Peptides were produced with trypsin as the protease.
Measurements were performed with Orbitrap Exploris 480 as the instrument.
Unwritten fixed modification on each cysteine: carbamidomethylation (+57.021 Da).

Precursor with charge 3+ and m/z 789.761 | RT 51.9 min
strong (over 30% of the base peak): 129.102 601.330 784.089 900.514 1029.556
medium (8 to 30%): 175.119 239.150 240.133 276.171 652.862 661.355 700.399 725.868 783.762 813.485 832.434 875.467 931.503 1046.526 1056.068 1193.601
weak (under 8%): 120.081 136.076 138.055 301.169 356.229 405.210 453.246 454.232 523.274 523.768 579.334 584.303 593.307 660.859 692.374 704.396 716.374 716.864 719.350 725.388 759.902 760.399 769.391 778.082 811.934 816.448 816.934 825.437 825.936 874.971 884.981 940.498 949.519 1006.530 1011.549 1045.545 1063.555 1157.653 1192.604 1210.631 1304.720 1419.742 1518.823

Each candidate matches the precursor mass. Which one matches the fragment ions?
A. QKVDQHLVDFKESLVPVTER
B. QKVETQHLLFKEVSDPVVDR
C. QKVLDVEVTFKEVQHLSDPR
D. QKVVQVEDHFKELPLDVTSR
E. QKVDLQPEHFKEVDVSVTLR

A, QKVDQHLVDFKESLVPVTER. In terms of matched b and y ions, the counts are 22 for A, 5 for B, 4 for C, 12 for D and 5 for E.

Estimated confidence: 0.99
Annotated peaks:
- y5, 601.33
- y9, 1029.56
- y8, 900.51
- precursor-NH3^3, 784.09
- y6, 700.40
- precursor-H2O^3, 783.76
- b9-NH3, 1046.53
- b2-H2O, 239.15
- y7, 813.49
- y1, 175.12
- b2-NH3, 240.13
- y18^2, 1056.07
- b15-NH3^2, 875.47
- b10-NH3, 1193.60
- y11^2, 652.86
- b8-NH3, 931.50
- b12-NH3^2, 725.87
- b7-NH3, 832.43
- int(FK), 276.17
- b11-NH3^2, 661.36
- b13-NH3^2, 769.39
- y17^2, 1006.53
- b14-NH3^2, 825.94
- b9-H2O, 1045.55
- b6-NH3, 719.35
- y10^2, 579.33
- b2-H2O^2, 120.08
- b9, 1063.56
- y15^2, 884.98
- y11, 1304.72
- y10, 1157.65
- y12, 1419.74
- b9-NH3^2, 523.77
- b15-H2O^2, 874.97
- b4-NH3, 454.23
- b4-H2O, 453.25
- b9-H2O^2, 523.27
- y3, 405.21
- b3, 356.23
- b10, 1210.63
- b11-H2O^2, 660.86
- y5^2, 301.17
- y13^2+i, 760.40
- b14-H2O^2, 825.44
- b12-H2O^2, 725.39
- y14^2, 816.45
- y16-NH3^2, 940.50
- b10-H2O, 1192.60
- y9-H2O, 1011.55
- y5-NH3, 584.30
- y13, 1518.82
- y13^2, 759.90